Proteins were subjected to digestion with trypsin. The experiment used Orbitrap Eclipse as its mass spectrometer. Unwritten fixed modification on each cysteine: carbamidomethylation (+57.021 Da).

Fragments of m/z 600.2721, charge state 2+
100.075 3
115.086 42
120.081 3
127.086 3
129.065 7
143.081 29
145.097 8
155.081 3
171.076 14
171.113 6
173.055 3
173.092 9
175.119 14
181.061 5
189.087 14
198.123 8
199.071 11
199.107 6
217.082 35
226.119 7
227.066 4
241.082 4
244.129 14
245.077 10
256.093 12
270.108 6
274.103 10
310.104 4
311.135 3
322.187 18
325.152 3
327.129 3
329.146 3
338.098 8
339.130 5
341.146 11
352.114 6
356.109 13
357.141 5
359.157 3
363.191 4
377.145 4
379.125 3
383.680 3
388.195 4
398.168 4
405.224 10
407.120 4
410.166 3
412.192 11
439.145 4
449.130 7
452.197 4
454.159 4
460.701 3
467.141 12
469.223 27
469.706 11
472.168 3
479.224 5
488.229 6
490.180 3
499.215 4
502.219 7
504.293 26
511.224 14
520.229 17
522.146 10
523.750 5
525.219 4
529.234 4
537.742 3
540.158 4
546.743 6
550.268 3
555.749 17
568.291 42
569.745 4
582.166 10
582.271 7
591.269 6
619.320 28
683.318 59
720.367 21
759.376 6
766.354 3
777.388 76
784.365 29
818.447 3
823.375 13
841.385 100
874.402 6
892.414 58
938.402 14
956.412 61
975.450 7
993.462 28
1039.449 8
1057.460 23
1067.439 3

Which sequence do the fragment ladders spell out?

The precursor is at m/z 600.2721, its charge is 2+, and its neutral mass is 1198.530 Da.

In the y series, reading runs from the C-terminus and begins at water plus a proton (19.018):
y1 175.119: +156.101 = R
y2 322.187: +147.068 = F
y3 469.223: +147.036 = M(+15.99)
y4 568.291: +99.068 = V
y5 683.318: +115.027 = D
y6 784.365: +101.047 = T
y7 841.385: +57.020 = G
y8 956.412: +115.027 = D
y9 1057.460: +101.048 = T
MH+ minus the last y ion: 142.08 = perhaps A + A

b ions: N-terminus first, starting mass one proton (1.007):
b2 143.081: +142.074 = perhaps A + A
b3 244.129: +101.048 = T
b4 359.157: +115.028 = D

Result: {142.074}TDGTDVM(+15.99)FR, incomplete where a mass is shown.

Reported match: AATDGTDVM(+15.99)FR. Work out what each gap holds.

Gap 142.074 -> AA (142.074)
Calculated mass 1198.529 Da; observed 1198.530 Da.

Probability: 0.99
Peak assignments: 175.119 -> y1 | 322.187 -> y2 | 469.223 -> y3 | 568.291 -> y4 | 683.318 -> y5 | 784.365 -> y6 | 841.385 -> y7 | 956.412 -> y8 | 1057.460 -> y9 | 529.234 -> y9++ | 143.081 -> b2 | 244.129 -> b3 | 359.157 -> b4 | 405.224 -> y3-CH4SO | 452.197 -> y3-NH3 | 504.293 -> y4-CH4SO | 619.320 -> y5-CH4SO | 720.367 -> y6-CH4SO | 766.354 -> y6-H2O | 383.680 -> y6-H2O++ | 777.388 -> y7-CH4SO | 823.375 -> y7-H2O | 412.192 -> y7-H2O++ | 892.414 -> y8-CH4SO | 938.402 -> y8-H2O | 469.706 -> y8-H2O++ | 993.462 -> y9-CH4SO | 1039.449 -> y9-H2O | 520.229 -> y9-H2O++ | 555.749 -> y10-H2O++ | 226.119 -> b3-H2O | 341.146 -> b4-H2O | 398.168 -> b5-H2O | 499.215 -> b6-H2O | 115.086 -> a2 | 591.269 -> prec-H2O++ | 145.097 -> internal AT-CO | 155.081 -> internal AT-H2O | 173.055 -> internal DG | 173.092 -> internal AT | 189.087 -> internal TD-CO | 199.071 -> internal TD-H2O | 217.082 -> internal TD | 256.093 -> internal TDG-H2O | 274.103 -> internal TDG | 120.081 -> imm F